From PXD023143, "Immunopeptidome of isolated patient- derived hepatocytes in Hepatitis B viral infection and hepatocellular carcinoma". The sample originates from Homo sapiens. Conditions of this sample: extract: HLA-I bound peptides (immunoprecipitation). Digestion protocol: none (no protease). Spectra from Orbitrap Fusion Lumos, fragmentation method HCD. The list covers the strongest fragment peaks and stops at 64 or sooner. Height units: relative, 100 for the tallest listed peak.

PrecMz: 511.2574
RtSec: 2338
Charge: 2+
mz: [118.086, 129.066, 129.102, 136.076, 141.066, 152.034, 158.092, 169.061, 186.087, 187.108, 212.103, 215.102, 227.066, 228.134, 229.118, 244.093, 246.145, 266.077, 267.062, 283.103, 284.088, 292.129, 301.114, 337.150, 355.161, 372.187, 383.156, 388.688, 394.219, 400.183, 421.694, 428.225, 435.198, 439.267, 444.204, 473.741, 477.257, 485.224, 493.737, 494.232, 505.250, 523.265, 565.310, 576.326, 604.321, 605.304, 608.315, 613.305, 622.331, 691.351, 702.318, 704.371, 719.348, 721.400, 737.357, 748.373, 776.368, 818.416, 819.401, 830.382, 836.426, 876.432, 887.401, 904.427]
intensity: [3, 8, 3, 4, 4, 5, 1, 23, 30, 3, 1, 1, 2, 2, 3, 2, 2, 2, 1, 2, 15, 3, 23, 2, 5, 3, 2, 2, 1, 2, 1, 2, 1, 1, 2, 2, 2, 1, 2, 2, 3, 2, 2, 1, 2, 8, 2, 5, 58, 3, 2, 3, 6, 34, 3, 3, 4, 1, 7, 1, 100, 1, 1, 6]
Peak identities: 836.426 = y7, 622.331 = y5, 721.400 = y6, 186.087 = b2, 169.061 = b2-NH3, 301.114 = b3, 284.088 = b3-NH3, 605.304 = y5-NH3, 819.401 = y7-NH3, 904.427 = b8, 613.305 = b6, 776.368 = b7, 136.076 = immonium Y, 187.108 = int(DV-CO), 229.118 = y2-NH3, 372.187 = a4, 292.129 = int(YQ), 704.371 = y6-NH3, 748.373 = a7, 118.086 = y1, 505.250 = int(GRYQ), 565.310 = y4, 228.134 = y2-H2O, 473.741 = y8-H2O 2+, 383.156 = b4-NH3, 388.688 = b7 2+, 244.093 = int(QD), 444.204 = b8-NH3 2+, 283.103 = b3-H2O, 246.145 = y2, 400.183 = b4, 428.225 = int(DVGR), 818.416 = y7-H2O, 887.401 = b8-NH3, 158.092 = a2, 215.102 = int(DV), 876.432 = a8
Possible sequences:
1) GQDVGRYQV [almost certain]
Mods: none
Molecular formula: C43H68N14O15
Theoretical neutral mass: 1020.4989 Da
Matched intensity: 84%
Protein match: Translocon-associated protein subunit delta (SSR4, P51571)
Position in protein: 80-88
Species: Homo sapiens